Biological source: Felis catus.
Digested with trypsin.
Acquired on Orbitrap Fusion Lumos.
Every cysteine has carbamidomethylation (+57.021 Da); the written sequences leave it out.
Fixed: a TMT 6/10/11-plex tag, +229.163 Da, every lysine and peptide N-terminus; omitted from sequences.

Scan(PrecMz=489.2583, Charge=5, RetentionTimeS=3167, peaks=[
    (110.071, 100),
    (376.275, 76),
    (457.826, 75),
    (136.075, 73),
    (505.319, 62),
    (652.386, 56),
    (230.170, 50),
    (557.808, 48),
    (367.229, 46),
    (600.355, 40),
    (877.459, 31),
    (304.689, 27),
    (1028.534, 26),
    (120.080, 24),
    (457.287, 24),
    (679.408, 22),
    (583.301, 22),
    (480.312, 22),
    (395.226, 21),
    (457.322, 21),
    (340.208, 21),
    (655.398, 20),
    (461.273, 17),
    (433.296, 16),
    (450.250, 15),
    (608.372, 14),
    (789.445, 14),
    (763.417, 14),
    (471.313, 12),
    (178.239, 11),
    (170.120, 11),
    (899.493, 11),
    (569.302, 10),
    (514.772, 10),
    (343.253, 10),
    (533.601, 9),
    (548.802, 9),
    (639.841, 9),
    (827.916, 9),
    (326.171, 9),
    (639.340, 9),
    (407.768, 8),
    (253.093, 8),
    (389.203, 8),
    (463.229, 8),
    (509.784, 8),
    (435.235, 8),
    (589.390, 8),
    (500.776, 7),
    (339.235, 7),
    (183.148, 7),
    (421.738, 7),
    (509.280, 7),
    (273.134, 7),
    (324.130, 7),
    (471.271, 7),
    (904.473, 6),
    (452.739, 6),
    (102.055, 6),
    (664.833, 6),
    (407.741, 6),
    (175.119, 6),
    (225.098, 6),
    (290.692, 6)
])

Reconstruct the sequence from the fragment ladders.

The precursor is at m/z 489.2583, its charge is 5+, and its neutral mass is 2441.255 Da.

y ladder, read from the C-terminal end, beginning with water plus a proton (19.018):
y1 376.275: +357.257 = K(+229.16)
y2 505.319: +129.044 = E
y3 652.386: +147.067 = F
y4 789.445: +137.059 = H
y5 904.473: +115.028 = D
The whole peptide (MH+) lies 1537.79 above the last y ion, matching unidentified residues

Start at 1.007 (a proton) and follow the b series from the N-terminus:
b1 367.229: +366.222 = H with the terminal +229.16
b2 480.312: +113.083 = L/I
b3 608.372: +128.060 = Q
b4 679.408: +71.036 = A
b6 899.493: +220.085 = a gap (could be G + Y, in either order)
b7 1028.534: +129.041 = E

From b 1028.534, y 904.473 and the neutral mass: 510.26 = unidentified residues

Partial sequence: HLQA{220.085}E{510.26}DHFEK. L stands for leucine or isoleucine, which have the same mass.

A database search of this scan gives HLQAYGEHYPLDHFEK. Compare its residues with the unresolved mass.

220.085 Da is YG, whose residues add up to 220.085.
510.26 Da is HYPL, whose residues add up to 510.259.
Calculated mass 2441.253 Da; observed 2441.255 Da.

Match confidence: very strong, 99%
What each peak is: 102.055 (imm E), 110.071 (imm H), 120.080 (imm F), 136.075 (imm Y), 225.098 (DH-28 internal), 230.170 (whole tag), 253.093 (DH internal), 304.689 (b3^2), 324.130 (GEH internal), 326.171 (PLD internal), 339.235 (a1), 340.208 (b4^2), 367.229 (b1), 376.275 (y1), 389.203 (b8^3), 395.226 (y4^2), 421.738 (b5^2), 450.250 (b6^2), 452.739 (y5^2), 463.229 (PLDH internal), 480.312 (b2), 505.319 (y2), 509.280 (y6^2), 509.784 (y6^2+i), 514.772 (b7^2), 548.802 (y7-18^2), 557.808 (y7^2), 583.301 (b8^2), 608.372 (b3), 639.340 (y8^2), 639.841 (y8^2+i), 652.386 (y3), 664.833 (b9^2), 679.408 (b4), 789.445 (y4), 899.493 (b6), 904.473 (y5), 1028.534 (b7)